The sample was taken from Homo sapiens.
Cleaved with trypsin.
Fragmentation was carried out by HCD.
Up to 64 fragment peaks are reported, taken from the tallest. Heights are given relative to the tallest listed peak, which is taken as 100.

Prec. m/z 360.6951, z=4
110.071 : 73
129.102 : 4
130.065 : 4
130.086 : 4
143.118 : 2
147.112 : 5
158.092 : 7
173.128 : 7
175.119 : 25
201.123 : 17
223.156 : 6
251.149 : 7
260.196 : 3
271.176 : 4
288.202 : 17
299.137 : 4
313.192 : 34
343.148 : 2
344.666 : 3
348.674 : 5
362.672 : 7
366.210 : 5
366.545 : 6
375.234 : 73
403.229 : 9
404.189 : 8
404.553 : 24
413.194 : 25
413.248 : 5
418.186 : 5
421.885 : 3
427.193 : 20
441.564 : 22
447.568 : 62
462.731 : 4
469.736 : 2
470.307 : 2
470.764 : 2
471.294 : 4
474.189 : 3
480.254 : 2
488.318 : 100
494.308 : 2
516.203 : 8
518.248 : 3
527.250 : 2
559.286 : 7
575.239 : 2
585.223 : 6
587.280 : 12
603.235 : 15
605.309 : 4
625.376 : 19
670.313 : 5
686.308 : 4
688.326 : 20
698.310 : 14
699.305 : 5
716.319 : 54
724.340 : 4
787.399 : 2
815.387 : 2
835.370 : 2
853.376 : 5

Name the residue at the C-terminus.
Arginine (R)

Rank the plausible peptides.
VEDRDSLHISLR
Confidence: confident

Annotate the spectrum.
mz,ion
488.318,y4
375.234,y3
110.071,imm(H)
447.568,y11^3+
313.192,y5^2+
175.119,y1
404.553,y10^3+
625.376,y5
201.123,a2
288.202,y2
516.203,internal EDRD
158.092,y1-NH3
251.149,internal LH
223.156,internal LH-CO
366.545,y9^3+ iso1
366.210,y9^3+
413.248,y7^2+
271.176,y2-NH3
299.137,b5-H2O^2+
471.294,y4-NH3
815.387,b7
470.307,y4-H2O
470.764,y8^2+

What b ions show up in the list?
b7.

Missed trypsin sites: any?
Yes: after R4 (1 in all).